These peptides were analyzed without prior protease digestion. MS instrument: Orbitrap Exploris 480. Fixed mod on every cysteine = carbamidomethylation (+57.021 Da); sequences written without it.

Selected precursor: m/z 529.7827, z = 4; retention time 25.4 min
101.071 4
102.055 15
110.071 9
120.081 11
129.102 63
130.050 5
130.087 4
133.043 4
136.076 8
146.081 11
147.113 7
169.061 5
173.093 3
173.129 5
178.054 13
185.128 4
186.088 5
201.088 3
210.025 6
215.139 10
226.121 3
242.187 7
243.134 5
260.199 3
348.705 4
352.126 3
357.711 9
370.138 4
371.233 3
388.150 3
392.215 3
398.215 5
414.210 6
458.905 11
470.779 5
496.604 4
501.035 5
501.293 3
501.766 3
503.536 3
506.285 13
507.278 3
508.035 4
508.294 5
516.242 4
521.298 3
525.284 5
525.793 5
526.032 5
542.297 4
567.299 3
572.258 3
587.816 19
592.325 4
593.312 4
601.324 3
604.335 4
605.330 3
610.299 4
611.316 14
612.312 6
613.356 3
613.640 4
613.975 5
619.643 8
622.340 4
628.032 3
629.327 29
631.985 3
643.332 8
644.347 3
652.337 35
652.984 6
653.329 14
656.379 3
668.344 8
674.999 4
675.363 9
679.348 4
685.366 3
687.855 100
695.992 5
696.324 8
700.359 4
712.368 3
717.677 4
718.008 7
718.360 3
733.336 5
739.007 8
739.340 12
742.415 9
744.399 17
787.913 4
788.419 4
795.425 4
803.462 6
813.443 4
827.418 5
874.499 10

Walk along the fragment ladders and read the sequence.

At charge 4+, a precursor m/z of 529.7827 gives a neutral mass of 2115.102 Da.

Stepping through the y ions from the C-terminus, beginning from water plus a proton (19.018):
y1 147.113: +128.095 = K
y2 260.199: +113.086 = L/I
y 604.335: +344.136 = an open gap
y 675.363: +71.028 = A
y 803.462: +128.099 = K
y 874.499: +71.037 = A
Step from the final y ion to the whole peptide (MH+): 1241.61 = an open gap

b ions read from the N-terminal end; the starting point is a proton (1.007):
b2 242.187: +241.180 = a gap that fits K + L/I (order open)
b3 371.233: +129.046 = E
b 542.297: +171.064 = a gap that fits G + N (order open)
b 629.327: +87.030 = S
b 742.415: +113.088 = L/I
b 813.443: +71.028 = A

Across the two ladders, b 813.443 to the complement of y 874.499: 429.17 = an open gap

From these steps alone: (241.180 Da)E(171.064 Da)SLA(429.17 Da)AKA(344.136 Da)LK. Read L as L or I.

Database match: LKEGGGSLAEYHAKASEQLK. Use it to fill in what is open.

- LK: calculated 241.179, observed 241.180
- GGG: calculated 171.064, observed 171.064
- EYH: calculated 429.165, observed 429.17
- SEQ: calculated 344.133, observed 344.136
Whole peptide: calculated 2115.096 Da, measured 2115.102.

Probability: 0.99
Ions assigned: 101.071: immonium Q; 102.055: immonium E; 110.071: immonium H; 129.102: y_1-H2O; 130.087: y_1-NH3; 136.076: immonium Y; 147.113: y_1; 173.093: AE-CO internal; 185.128: LA internal; 201.088: AE internal; 242.187: b_2; 260.199: y_2; 371.233: b_3; 392.215: y_10³⁺; 398.215: b_9-H2O²⁺; 458.905: y_12³⁺; 496.604: y_13³⁺; 506.285: y_9²⁺; 525.284: parent-H2O⁴⁺; 542.297: b_6; 587.816: y_10²⁺; 604.335: y_5; 611.316: b_7-H2O; 619.643: b_18³⁺; 629.327: b_7; 643.332: y_11-H2O²⁺; 652.337: y_11²⁺; 668.344: y_19³⁺; 675.363: y_6; 679.348: y_12-NH3²⁺; 687.855: y_12²⁺; 712.368: b_14-H2O²⁺; 742.415: b_8; 744.399: y_13²⁺; 787.913: y_14²⁺; 788.419: y_14²⁺ M+1; 795.425: b_9-H2O; 803.462: y_7; 813.443: b_9; 874.499: y_8